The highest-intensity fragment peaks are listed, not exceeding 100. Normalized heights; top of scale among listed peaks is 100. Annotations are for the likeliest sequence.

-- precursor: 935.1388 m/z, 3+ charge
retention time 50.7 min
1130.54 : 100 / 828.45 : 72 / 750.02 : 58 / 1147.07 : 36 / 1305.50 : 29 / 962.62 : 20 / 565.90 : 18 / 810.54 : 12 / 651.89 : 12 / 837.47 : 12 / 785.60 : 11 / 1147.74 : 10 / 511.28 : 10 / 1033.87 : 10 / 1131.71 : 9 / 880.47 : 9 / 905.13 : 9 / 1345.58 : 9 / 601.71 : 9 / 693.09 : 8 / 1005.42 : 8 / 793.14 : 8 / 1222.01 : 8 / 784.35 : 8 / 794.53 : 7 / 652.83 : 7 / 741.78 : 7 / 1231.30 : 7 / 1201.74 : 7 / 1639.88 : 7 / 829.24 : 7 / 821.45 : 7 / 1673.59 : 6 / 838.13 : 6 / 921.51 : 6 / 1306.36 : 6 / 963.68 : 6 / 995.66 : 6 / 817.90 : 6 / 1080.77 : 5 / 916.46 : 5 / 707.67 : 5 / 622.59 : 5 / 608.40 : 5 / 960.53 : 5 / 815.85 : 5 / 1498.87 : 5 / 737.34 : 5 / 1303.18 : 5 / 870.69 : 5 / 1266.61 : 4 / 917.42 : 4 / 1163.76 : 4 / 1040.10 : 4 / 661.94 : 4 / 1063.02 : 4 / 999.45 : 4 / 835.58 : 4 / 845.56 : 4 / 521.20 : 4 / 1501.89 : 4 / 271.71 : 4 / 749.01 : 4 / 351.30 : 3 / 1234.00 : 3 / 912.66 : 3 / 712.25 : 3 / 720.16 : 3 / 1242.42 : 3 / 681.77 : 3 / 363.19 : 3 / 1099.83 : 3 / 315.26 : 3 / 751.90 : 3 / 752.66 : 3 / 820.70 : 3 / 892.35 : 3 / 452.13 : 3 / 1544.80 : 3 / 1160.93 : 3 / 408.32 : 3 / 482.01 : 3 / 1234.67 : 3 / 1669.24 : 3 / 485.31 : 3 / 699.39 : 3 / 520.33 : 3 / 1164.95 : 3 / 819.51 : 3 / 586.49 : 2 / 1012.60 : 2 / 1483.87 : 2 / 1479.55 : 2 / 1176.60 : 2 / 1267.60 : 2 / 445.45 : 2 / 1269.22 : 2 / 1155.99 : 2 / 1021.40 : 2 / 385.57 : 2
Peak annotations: y5 at 521.20 | y8 +SVS at 794.53 | y10 +PA at 962.62 | y11 +A at 1033.87 | y12 +P at 1130.54 | y12++ at 565.90 | y13 +A at 1201.74 | y13++ at 601.71 | y14++ +T at 651.89 | y16 +PV at 1498.87 | y16++ at 750.02 | y17++ +A at 785.60 | y20++ +PAA at 905.13 | y25++ at 1147.07 | y27++ +PA at 1231.30 | b6 at 511.28 | b11 at 995.66 | b13 +PA at 1163.76 | b14 +A at 1234.67 | b15 +A at 1305.50 | b17 +PV at 1501.89 | b19++ +TA at 837.47 | b23++ at 1005.42 | b19-H2O++ at 828.45 | b16-H2O++ or y15-NH3++ at 693.09 | y10 iso1 at 963.68 | y12 iso1 at 1131.71 | b13 iso1 at 1164.95
Peptide: AEAAPAPAQSTPAAAPVTAPAPASVSSDGSR
Assignment confidence: 99%
Mods: none
Precursor error: +5.8 ppm
Explained intensity: 61%
Backbone bonds with an ion: 13 of 30
From protein: Acetyltransferase component of pyruvate dehydrogenase complex (GUK36_27430, A0A6P0DNN9)
Location: 108-138
Organism: Rhizobium leguminosarum
Residues whose order the peaks leave open: A1-A4, P5-A6, P7-T11, P12-A13, P16-V17, P22-A23, S24-S26, S27-R31

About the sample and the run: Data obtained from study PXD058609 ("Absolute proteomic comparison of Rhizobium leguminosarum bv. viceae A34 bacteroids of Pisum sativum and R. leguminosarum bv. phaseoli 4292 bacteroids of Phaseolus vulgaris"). Bacteroids purified from nodules, proteins acetone-precipitated, reduced, alkylated, digested with trypsin/Lys-C, spiked with Hi3 Phos B standard; nanoACQUITY UPLC 100 min gradient, LTQ-Orbitrap. The sample: material: root nodule bacteroids. Cleaved with trypsin. For these measurements the instrument was LTQ Orbitrap and fragmentation was done by CID. Fragment masses are of low resolution, good to about 0.5 m/z.